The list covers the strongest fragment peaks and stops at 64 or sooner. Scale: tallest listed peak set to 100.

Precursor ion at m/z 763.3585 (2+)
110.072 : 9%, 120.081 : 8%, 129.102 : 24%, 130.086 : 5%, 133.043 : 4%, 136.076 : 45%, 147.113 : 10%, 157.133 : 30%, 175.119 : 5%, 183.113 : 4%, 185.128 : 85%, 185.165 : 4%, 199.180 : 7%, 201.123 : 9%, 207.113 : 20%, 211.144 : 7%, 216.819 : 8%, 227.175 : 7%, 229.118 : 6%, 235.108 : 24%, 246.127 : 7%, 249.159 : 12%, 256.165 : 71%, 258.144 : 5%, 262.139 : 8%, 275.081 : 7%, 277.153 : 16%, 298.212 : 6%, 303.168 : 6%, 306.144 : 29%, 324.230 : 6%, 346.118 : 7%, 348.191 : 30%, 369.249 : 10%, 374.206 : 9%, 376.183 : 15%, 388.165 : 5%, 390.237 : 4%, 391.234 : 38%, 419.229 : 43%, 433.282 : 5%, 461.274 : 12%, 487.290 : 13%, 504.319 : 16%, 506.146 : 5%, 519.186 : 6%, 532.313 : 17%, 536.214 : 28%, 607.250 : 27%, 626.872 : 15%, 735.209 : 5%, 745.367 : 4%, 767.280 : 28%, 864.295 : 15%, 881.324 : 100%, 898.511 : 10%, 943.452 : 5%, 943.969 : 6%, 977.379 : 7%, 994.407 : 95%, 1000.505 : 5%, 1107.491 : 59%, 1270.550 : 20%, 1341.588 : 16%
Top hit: LAAYLINC(+57.02)AC(+57.02)NDK
Certainty: very strong, 99%
Modifications: carbamidomethylation on C8 and carbamidomethylation on C10
Molecular formula: C64H104N18O21S2
Calculated monoisotopic mass: 1524.7065 Da
Intensity explained: 85%
Precursor neutral mass: 1524.702 Da
Fragment ions: y7 = 881.324, y8 = 994.407, b2 = 185.128, b3 = 256.165, y9 = 1107.491, imm Y = 136.076, b4 = 419.229, a4 = 391.234, a2 = 157.133, internal-AYL = 348.191, internal-AAY = 306.144, y4 = 536.214, y6 = 767.280, y5 = 607.250, internal-AY = 235.108, y1-H2O = 129.102, internal-AY-CO = 207.113, y10 = 1270.550, b5 = 532.313, internal-YL = 277.153, y11 = 1341.588, a5 = 504.319, y3 = 376.183, y7-NH3 = 864.295, internal-AYLI = 461.274, internal-YL-CO = 249.159, y1 = 147.113, y2 = 262.139, y8-NH3 = 977.379, internal-LI-CO = 199.180, internal-NC(+57.02) = 275.081, internal-NC(+57.02)A = 346.118, internal-LI = 227.175, y4-NH3 = 519.186, y1-NH3 = 130.086, internal-INC(+57.02) = 388.165, internal-NC(+57.02)AC(+57.02) = 506.146, internal-YLI = 390.237, imm C(cam) = 133.043

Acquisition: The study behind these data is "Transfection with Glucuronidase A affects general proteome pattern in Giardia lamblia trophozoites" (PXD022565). The sample material stems from Giardia duodenalis assemblage B. Recorded for this sample: strain: WBC6; material: trophozoites; genotype: wild type (untransfected); medium: modified TYI-S-33. The protease here was trypsin. Precursors were fragmented using HCD; instrument: Q Exactive HF.